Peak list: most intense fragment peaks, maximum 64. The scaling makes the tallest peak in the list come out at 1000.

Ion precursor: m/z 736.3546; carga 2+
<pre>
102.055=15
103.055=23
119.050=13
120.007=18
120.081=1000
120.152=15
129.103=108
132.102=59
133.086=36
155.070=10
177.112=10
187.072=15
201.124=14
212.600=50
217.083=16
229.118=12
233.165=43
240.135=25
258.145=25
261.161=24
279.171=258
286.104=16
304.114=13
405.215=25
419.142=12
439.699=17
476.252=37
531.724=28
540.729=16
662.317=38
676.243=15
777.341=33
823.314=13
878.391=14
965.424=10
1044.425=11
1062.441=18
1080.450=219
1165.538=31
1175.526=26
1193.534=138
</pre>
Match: KEFAGEDTSDLFL
Reliability: 99%
Mods: none
Molecular formula: C66H98N14O24
Calculated monoisotopic mass: 1470.6878 Da
Error: +4.6 ppm
Explained intensity: 86%
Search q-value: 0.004
Source protein: Exportin-1 (XPO1, O14980)
Precursor neutral mass: 1470.695 Da
Residues the ladder does not order: K1-E2, G5-E6
Ion assignments:
<pre>
102.055=15 (immonium E)
103.055=23 (?)
119.050=13 (?)
120.007=18 (?)
120.081=1000 (immonium F)
120.152=15 (?)
129.103=108 (?)
132.102=59 (y1)
133.086=36 (?)
155.070=10 (?)
177.112=10 (?)
187.072=15 (internal-GE)
201.124=14 (internal-DL-CO)
212.600=50 (?)
217.083=16 (internal-DT)
229.118=12 (internal-DL)
233.165=43 (?)
240.135=25 (b2-H2O)
258.145=25 (b2)
261.161=24 (y2-H2O)
279.171=258 (y2)
286.104=16 (internal-DTS-H2O)
304.114=13 (internal-DTS)
405.215=25 (b3)
419.142=12 (internal-DTSD)
439.699=17 (b8++)
476.252=37 (b4)
531.724=28 (b10-H2O++)
540.729=16 (b10++)
662.317=38 (b6)
676.243=15 (?)
777.341=33 (b7)
823.314=13 (?)
878.391=14 (b8)
965.424=10 (b9)
1044.425=11 (?)
1062.441=18 (b10-H2O)
1080.450=219 (b10)
1165.538=31 (a11)
1175.526=26 (b11-H2O)
1193.534=138 (b11)
</pre>

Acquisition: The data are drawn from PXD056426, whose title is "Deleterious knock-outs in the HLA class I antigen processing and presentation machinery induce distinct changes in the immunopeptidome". Sample origin: Homo sapiens. Recorded for this sample: strain: HAP1; material: cultured cells; extract: HLA class I immunopeptides (W6/32 immunoprecipitation). A protease was not used on the sample before the peptides were measured. Instrument: Q Exactive HF; fragmentation: HCD.